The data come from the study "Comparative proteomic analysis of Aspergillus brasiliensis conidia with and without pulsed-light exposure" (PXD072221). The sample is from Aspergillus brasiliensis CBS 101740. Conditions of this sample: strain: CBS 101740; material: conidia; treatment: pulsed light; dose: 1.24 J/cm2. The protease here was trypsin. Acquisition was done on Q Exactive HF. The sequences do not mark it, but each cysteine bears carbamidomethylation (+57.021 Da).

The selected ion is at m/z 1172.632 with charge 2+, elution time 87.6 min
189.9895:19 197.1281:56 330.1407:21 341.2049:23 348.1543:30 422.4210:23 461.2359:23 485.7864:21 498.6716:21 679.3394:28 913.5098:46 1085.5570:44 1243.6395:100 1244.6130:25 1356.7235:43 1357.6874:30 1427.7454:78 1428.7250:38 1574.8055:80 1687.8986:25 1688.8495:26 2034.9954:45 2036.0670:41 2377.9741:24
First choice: VPIPSYLFALASGDISEAAIGPR (prob. 90%)
Calculated mass: 2343.2474 Da
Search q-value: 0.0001
From protein: Leukotriene A(4) hydrolase (ASPBRDRAFT_200201, A0A1L9U763)
Residues: 245-267
Residues the ladder does not order: V1-P2, I3-Y6, A9-S12, G13-D14, I15-R23
Identified fragments: 197.13 -> b2; 348.15 -> internal PSY; 461.24 -> internal IPSY; 679.34 -> internal PSYLFA; 913.51 -> y9; 1085.56 -> y11; 1427.75 -> y15; 1574.81 -> y16; 1687.90 -> y17